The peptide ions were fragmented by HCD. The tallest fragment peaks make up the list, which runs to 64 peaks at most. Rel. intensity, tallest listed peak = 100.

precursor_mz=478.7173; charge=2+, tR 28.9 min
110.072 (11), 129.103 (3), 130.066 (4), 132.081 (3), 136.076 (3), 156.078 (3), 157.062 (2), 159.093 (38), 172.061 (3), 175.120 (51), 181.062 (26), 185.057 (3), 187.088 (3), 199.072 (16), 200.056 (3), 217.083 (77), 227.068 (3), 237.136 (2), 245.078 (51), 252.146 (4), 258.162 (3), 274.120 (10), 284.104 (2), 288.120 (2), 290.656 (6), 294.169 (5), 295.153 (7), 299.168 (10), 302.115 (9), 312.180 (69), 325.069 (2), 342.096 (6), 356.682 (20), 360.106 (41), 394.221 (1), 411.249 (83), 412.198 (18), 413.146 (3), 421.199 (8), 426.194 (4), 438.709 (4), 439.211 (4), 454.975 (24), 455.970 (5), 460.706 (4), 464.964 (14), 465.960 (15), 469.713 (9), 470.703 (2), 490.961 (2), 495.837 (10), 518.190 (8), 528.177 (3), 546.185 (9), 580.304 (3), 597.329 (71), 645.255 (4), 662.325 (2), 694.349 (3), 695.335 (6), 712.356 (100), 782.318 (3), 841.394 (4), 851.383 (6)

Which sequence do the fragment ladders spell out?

Precursor at m/z 478.7173 and 2+, hence neutral mass 955.420 Da.

Reading from the C-terminal end, the y series starts at water plus a proton (19.018):
y1 175.120: +156.102 = R
y2 312.180: +137.060 = H
y3 411.249: +99.069 = V
y4 597.329: +186.080 = W
y5 712.356: +115.027 = D
y6 841.394: +129.038 = E
Whole peptide (MH+) minus the last y ion: 115.03 = D

b-ion series, N-terminus onward, starting at 1.007 (a proton):
b2 245.078: +244.071 = a gap consistent with D + E, or M(+15.99) + P
b3 360.106: +115.028 = D
b4 546.185: +186.079 = W
b5 645.255: +99.070 = V
b6 782.318: +137.063 = H
What is left from the last b ion to MH+ less water: 156.10 = R

DEDWVHR matches; calculated mass 955.415 Da.

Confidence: secure, 99%
Fragment assignments:
| m/z | ion |
|---|---|
| 110.072 | imm. H |
| 159.093 | imm. W |
| 175.120 | y1 |
| 217.083 | a2 |
| 227.068 | b2-H2O |
| 237.136 | internal-VH |
| 245.078 | b2 |
| 274.120 | internal-DW-CO |
| 290.656 | y4-NH3²⁺ |
| 294.169 | y2-H2O |
| 295.153 | y2-NH3 |
| 299.168 | y4²⁺ |
| 302.115 | internal-DW |
| 312.180 | y2 |
| 342.096 | b3-H2O |
| 356.682 | y5²⁺ |
| 360.106 | b3 |
| 394.221 | y3-NH3 |
| 411.249 | y3 |
| 412.198 | y6-H2O²⁺ |
| 421.199 | y6²⁺ |
| 469.713 | prec-H2O²⁺ |
| 518.190 | a4 |
| 528.177 | b4-H2O |
| 546.185 | b4 |
| 580.304 | y4-NH3 |
| 597.329 | y4 |
| 645.255 | b5 |
| 694.349 | y5-H2O |
| 695.335 | y5-NH3 |
| 712.356 | y5 |
| 782.318 | b6 |
| 841.394 | y6 |